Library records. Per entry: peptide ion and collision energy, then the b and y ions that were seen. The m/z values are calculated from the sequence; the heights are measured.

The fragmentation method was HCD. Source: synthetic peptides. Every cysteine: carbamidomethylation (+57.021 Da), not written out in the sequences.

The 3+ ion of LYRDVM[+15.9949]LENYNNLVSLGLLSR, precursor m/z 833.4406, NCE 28
745.457;100 "y7"
844.525;86 "y8"
545.341;43 "y5"
827.898;23 "b13++"
771.356;20 "b12++"
957.609;20 "y9"
1036.513;20 "b8"
658.425;19 "y6"
1071.652;18 "y10"
1150.556;17 "b9"
794.387;16 "b6"
657.313;14 "b10++"
1185.695;13 "y11"
907.471;11 "b7"
262.151;9 "y2"
1313.620;9 "b10"
714.335;8 "b11++"
375.235;7 "y3"
488.319;6 "y4"
575.782;5 "b9++"
647.351;5 "b5"
1541.705;5 "b12"
175.119;4 "y1"
1348.758;4 "y12"
1427.662;3 "b11"
1462.801;3 "y13"
397.697;2 "b6++"
433.256;2 "b3"
518.760;2 "b8++"

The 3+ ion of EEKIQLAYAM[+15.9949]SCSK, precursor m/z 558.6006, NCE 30
862.343;100 "y7"
699.280;88 "y6"
628.243;53 "y5"
481.208;33 "y4"
933.380;25 "y8"
431.675;21 "y7++"
812.451;16 "b7"
350.144;13 "y6++"
741.414;10 "b6"
628.330;9 "b5"
394.175;8 "y3"
234.145;6 "y2"
147.113;5 "y1"
371.211;5 "b6++"
708.355;5 "y12++"
975.515;4 "b8"
314.625;2 "y5++"
500.271;2 "b4"
259.092;1 "b2"
387.187;1 "b3"
406.729;1 "b7++"
467.194;1 "y8++"
772.876;1 "y13++"

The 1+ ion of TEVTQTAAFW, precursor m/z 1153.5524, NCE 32
231.098;100 "b2"
330.166;79 "b3"
802.394;37 "b8"
431.214;35 "b4"
352.166;33 "y2"
559.272;30 "b5"
660.320;30 "b6"
731.357;29 "b7"
205.097;12 "y1"
949.463;6 "b9"

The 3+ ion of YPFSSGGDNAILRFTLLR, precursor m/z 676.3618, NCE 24
883.981;100 "y16++"
810.447;77 "y15++"
766.931;49 "y14++"
723.415;27 "y13++"
261.123;26 "b2"
408.192;14 "b3"
608.880;14 "y10++"
932.507;14 "y17++"
495.224;10 "b4"
694.904;5 "y12++"
175.119;4 "y1"
582.256;4 "b5"
811.326;3 "b8"
926.983;3 "b17++"
639.277;1 "b6"